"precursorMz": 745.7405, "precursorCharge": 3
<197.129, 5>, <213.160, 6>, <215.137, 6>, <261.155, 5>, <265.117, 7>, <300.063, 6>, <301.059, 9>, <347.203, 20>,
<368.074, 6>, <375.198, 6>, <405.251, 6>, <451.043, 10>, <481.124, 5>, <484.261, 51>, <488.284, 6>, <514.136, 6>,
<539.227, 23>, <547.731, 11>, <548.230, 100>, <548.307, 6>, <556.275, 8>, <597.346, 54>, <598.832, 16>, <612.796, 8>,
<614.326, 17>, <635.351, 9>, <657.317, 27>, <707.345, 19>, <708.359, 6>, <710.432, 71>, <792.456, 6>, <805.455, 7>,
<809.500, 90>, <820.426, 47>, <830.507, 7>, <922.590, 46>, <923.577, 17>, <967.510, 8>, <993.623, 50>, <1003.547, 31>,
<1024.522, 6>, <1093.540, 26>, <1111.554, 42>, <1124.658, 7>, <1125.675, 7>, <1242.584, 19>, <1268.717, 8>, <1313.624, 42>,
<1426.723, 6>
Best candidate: RFGTTSGLFGSMAIVLLHATR (high)
Mods: none | Formula: C100H163N29O27S | Error: +0.1 ppm | Explained intensity: 66% | Bonds covered: 12 of 20 | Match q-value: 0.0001 | Source protein: N-terminal acetyltransferase A complex subunit NAT1 (NAT1, P12945) | Protein positions: 740-760
Peak assignments:
m/z 213.160: internal IV
m/z 347.203: y3
m/z 405.251: y7 2+
m/z 484.261: y4
m/z 556.275: b11 2+
m/z 597.346: y5
m/z 612.796: b12-H2O 2+
m/z 657.317: b13 2+
m/z 707.345: b7
m/z 710.432: y6
m/z 809.500: y7
m/z 820.426: b8
m/z 922.590: y8
m/z 967.510: b9
m/z 993.623: y9
m/z 1024.522: b10
m/z 1093.540: b11-H2O
m/z 1111.554: b11
m/z 1124.658: y10
m/z 1242.584: b12
m/z 1268.717: y12
m/z 1313.624: b13
m/z 1426.723: b14

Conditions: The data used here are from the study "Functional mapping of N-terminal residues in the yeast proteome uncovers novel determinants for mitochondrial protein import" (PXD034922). Sample species: Saccharomyces cerevisiae. Experimental condition: strain: BY4741; material: cells; genotype: ARD1-protein A tagged; treatment: bait Ard1p (NatA); extract: IgG affinity purification of translating ribosomes (sel-TRAP). The protease here was trypsin. Fragmentation by HCD; spectra measured on Q Exactive.